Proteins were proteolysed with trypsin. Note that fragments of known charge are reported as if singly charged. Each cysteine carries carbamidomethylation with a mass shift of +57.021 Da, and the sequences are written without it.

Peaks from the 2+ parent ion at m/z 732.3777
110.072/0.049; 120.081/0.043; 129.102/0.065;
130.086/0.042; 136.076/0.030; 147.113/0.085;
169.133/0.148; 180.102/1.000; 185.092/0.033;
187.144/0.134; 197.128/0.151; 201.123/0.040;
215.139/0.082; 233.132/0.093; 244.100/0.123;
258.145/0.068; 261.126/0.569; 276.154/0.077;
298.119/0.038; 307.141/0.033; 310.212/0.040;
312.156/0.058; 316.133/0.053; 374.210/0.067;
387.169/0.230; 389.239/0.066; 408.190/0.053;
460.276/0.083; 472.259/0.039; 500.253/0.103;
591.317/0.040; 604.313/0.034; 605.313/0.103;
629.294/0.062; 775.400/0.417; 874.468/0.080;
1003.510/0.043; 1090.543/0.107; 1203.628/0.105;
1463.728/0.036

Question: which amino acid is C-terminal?
K, that is, lysine.

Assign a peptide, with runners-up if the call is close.
LM(ox)LSEVPSMAIEK
ID confidence: 99%

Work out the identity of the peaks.
y1-H2O 129.10
y1-NH3 130.09
y1 147.11
internal PS 185.09
b2-CH4SO 197.13
internal LS 201.12
a2 233.13
y2-H2O 258.15
b2 261.13
y2 276.15
internal PSM-H2O 298.12
b3-CH4SO 310.21
internal PSM 316.13
b3 374.21
internal PSMA 387.17
y3 389.24
y4 460.28
internal PSMAI 500.25
y5 591.32
internal PSMAIE 629.29
y7 775.40
y8 874.47
y9 1003.51
y10 1090.54
y11 1203.63

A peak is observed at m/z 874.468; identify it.
At m/z 874.468: y8, corresponding to the last 8 residues (VPSMAIEK), charge 1+.

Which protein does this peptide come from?
DNA-directed RNA polymerases I and III subunit RPAC1 (SFRICE_000190, A0A2H1W3G1, Spodoptera frugiperda), residues 70 to 82 (shared; other genes: 2).

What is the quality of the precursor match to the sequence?
Referenced to the computed m/z of 732.3778, the error is -0.2 ppm.